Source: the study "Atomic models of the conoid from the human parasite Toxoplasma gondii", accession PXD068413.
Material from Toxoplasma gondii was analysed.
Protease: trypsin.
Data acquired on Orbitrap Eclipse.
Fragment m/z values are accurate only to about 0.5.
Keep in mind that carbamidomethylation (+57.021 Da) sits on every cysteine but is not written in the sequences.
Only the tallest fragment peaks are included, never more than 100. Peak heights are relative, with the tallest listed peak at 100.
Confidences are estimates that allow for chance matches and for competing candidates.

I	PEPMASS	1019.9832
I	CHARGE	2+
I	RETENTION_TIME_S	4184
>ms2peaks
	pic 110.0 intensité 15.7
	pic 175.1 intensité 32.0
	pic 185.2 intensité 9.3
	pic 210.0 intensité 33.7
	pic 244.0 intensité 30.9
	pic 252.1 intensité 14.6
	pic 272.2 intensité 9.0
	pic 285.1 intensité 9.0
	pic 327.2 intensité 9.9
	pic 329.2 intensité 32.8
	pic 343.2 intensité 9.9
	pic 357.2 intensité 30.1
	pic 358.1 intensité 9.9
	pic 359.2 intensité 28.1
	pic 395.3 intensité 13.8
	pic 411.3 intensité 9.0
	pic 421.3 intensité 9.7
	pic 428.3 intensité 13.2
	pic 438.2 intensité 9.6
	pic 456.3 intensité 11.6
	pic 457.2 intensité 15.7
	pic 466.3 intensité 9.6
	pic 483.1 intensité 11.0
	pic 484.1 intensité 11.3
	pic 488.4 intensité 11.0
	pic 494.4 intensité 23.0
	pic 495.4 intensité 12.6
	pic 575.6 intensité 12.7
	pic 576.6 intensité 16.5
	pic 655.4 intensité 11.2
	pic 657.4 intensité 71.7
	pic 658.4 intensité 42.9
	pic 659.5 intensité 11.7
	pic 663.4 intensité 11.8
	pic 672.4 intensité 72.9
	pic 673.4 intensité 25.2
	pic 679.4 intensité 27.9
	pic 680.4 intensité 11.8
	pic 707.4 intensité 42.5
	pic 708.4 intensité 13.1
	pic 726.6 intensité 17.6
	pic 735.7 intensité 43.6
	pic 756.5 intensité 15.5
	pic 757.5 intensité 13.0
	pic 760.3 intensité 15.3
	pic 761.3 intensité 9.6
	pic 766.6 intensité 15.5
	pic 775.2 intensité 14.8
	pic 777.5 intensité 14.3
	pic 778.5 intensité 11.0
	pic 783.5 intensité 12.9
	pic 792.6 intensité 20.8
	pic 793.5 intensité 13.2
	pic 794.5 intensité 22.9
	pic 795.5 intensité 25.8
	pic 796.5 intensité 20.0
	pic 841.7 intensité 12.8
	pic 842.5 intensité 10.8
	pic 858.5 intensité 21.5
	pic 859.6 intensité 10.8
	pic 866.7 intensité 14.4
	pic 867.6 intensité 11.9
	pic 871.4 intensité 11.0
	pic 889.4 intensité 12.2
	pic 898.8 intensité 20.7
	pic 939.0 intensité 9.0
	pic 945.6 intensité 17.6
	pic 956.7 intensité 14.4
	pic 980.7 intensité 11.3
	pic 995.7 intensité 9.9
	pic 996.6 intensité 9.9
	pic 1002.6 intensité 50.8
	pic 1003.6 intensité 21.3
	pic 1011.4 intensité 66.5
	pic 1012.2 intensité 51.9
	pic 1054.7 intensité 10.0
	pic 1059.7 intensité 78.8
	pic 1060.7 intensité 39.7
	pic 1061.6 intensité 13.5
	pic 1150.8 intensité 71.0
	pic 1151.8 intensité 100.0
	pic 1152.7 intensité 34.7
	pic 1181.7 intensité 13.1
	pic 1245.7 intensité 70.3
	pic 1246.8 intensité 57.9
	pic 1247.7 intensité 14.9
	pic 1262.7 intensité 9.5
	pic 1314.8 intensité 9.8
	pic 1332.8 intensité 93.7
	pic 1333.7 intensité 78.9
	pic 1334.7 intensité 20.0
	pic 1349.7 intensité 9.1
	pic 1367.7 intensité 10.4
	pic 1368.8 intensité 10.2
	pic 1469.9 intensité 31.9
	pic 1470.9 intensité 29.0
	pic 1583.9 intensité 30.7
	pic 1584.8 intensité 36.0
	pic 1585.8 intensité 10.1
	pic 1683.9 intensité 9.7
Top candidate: GADIVNHSWGGSWPSEALR
Reliability: 0.90
Alternative assignments: n/a
Monoisotopic mass: 2037.9657 Da
Protein: subtilisin (SUB1, S8F5S3)
Protein positions: 369-387
Protein's organism: Toxoplasma gondii
Neutral mass: 2037.952 Da
Fragment ions: 175.1 [y1+], 359.2 [y3+], 488.4 [y4+], 575.6 [y5+], 672.4 [y6+], 858.5 [y7+], 945.6 [y8+], 1002.6 [y9+], 1059.7 [y10+], 1245.7 [y11+], 1332.8 [y12+], 1469.9 [y13+], 735.7 [y13++], 1583.9 [y14+], 792.6 [y14++], 898.8 [y16++], 357.2 [b4+], 456.3 [b5+], 707.4 [b7+], 794.5 [b8+], 980.7 [b9+], 1181.7 [b12+], 1367.7 [b13+], 655.4 [y6-NH3+], 1314.8 [y12-H2O+], 777.5 [b8-NH3+], 1349.7 [b13-H2O+], 428.3 [a5+], 679.4 [a7+], 1011.4 [p-H2O++], 110.0 [immonium H], 358.1 [b4+ isotope], 673.4 [y6+ isotope], 708.4 [b7+ isotope], 859.6 [y7+ isotope], 1003.6 [y9+ isotope], 1060.7 [y10+ isotope], 1246.8 [y11+ isotope], 1333.7 [y12+ isotope], 1368.8 [b13+ isotope], 1470.9 [y13+ isotope], 1584.8 [y14+ isotope]